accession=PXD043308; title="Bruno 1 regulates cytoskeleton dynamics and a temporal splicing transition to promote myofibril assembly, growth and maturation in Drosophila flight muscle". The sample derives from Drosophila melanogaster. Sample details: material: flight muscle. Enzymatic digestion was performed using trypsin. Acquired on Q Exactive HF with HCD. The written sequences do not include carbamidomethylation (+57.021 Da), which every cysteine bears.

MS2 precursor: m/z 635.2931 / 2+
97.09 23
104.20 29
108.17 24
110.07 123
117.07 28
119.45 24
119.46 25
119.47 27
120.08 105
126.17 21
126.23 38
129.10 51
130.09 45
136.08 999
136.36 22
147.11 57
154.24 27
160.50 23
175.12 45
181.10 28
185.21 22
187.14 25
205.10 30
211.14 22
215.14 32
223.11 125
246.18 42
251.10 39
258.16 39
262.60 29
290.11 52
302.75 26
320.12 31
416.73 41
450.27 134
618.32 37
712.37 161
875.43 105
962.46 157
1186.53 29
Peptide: GSYSYFDGFVK
Conf.: almost certain, 99%
Competing matches: none
Modifications: none
Source protein: Cuticular protein 51A (Cpr51A, Q7JZW0)
Protein positions: 72-82
Measured neutral mass: 1268.572 Da
Marked peaks: 117.07 a2 | 120.08 immonium F | 129.10 y1-H2O | 130.09 y1-NH3 | 136.08 immonium Y | 147.11 y1 | 205.10 internal-GF | 223.11 internal-SY-CO | 246.18 y2 | 251.10 internal-SY | 290.11 b3-H2O | 320.12 internal-FDG | 450.27 y4 | 712.37 y6 | 875.43 y7 | 962.46 y8